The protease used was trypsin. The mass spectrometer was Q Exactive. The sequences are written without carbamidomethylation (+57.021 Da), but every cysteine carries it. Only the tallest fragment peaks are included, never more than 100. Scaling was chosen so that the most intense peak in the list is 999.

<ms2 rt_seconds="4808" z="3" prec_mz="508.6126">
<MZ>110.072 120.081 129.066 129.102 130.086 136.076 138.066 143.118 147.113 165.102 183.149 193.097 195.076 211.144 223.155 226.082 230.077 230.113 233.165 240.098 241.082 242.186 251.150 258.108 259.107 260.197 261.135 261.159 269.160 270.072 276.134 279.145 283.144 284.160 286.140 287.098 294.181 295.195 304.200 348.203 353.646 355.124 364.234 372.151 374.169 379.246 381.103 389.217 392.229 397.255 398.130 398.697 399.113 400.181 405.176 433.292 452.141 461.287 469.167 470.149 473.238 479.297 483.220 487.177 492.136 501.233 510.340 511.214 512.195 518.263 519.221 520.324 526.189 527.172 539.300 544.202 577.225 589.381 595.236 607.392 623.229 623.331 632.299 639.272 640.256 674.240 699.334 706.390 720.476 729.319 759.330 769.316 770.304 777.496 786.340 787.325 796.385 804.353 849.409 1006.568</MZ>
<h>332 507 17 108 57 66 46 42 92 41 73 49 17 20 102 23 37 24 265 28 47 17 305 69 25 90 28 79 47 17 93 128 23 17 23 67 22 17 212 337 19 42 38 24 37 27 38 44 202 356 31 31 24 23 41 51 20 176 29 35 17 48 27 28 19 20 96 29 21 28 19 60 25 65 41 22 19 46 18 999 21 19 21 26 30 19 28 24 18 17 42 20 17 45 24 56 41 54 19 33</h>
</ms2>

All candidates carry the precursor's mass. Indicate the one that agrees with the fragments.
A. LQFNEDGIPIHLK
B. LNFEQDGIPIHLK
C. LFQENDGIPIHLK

LFQENDGIPIHLK (C). Number of matched b and y ions: 11 for A, 10 for B and 14 for C.

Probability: 99%
Fragment matches: 110.07: H immonium, 120.08: F immonium, 129.10: y1-H2O, 130.09: y1-NH3, 147.11: y1, 183.15: internal IP-CO, 211.14: internal IP, 223.16: internal IH-CO, 230.08: internal ND, 230.11: internal QE-CO, 233.17: a2, 240.10: internal QE-H2O, 242.19: y2-H2O, 251.15: internal IH, 258.11: internal QE, 260.20: y2, 261.16: b2, 276.13: internal FQ, 286.14: internal DGI, 287.10: internal NDG, 304.20: y5²⁺, 348.20: internal PIH, 364.23: internal IHL, 372.15: internal QEN, 379.25: y3-H2O, 389.22: b3, 397.26: y3, 400.18: internal NDGI, 405.18: internal FQE, 461.29: internal IPIH, 487.18: internal QEND, 501.23: b4-NH3, 510.34: y4, 518.26: b4, 519.22: internal FQEN, 607.39: y5, 623.33: y11-H2O²⁺, 632.30: b5, 720.48: y6, 729.32: b6-H2O, 777.50: y7, 786.34: b7-H2O, 787.33: b7-NH3, 804.35: b7, 1006.57: y9